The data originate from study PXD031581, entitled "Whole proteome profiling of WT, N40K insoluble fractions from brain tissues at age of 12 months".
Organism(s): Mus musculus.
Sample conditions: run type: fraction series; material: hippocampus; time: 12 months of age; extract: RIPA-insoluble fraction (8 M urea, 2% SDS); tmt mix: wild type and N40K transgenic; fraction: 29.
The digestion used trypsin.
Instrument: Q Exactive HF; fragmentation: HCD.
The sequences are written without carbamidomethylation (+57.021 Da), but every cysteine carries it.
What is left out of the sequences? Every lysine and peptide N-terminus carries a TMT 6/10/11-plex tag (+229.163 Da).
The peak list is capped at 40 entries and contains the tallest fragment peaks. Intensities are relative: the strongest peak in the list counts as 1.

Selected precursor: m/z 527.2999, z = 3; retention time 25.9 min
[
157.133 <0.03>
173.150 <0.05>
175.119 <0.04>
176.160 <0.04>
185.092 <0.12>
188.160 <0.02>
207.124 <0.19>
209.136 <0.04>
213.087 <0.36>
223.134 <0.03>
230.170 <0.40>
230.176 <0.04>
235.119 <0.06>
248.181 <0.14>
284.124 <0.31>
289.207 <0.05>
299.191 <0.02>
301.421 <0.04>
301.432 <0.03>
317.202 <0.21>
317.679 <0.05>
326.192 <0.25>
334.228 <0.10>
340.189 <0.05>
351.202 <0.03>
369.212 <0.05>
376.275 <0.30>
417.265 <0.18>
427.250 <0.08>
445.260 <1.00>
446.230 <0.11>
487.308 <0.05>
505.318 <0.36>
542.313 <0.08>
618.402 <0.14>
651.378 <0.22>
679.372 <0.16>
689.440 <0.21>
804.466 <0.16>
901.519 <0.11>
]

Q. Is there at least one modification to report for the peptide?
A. No, nothing to report.

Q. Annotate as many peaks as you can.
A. [(376.28, "y(1)"), (505.32, "y(2)"), (618.40, "y(3)"), (689.44, "y(4)"), (804.47, "y(5)"), (901.52, "y(6)"), (317.20, "b(1)"), (445.26, "b(2)"), (542.31, "b(3)"), (679.37, "b(4)"), (340.19, "b(4)²⁺"), (446.23, "b(6)²⁺"), (487.31, "y(2)-H2O"), (427.25, "b(2)-H2O"), (289.21, "a(1)"), (417.27, "a(2)"), (651.38, "a(4)"), (185.09, "PD-CO internal"), (207.12, "PH-CO internal"), (213.09, "PD internal"), (235.12, "PH internal"), (284.12, "PDA internal"), (230.17, "cleaved tag")]

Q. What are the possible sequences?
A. SQPHPDAIEK
Conf.: 99%

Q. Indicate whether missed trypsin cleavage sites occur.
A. Zero missed sites.

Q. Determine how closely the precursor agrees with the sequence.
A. Error in ppm: +0.5 (calculated m/z 527.2997).

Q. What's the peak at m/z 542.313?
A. The ion observed at m/z 542.313 is b(3). It represents the first 3 residues (SQP), charge 1+.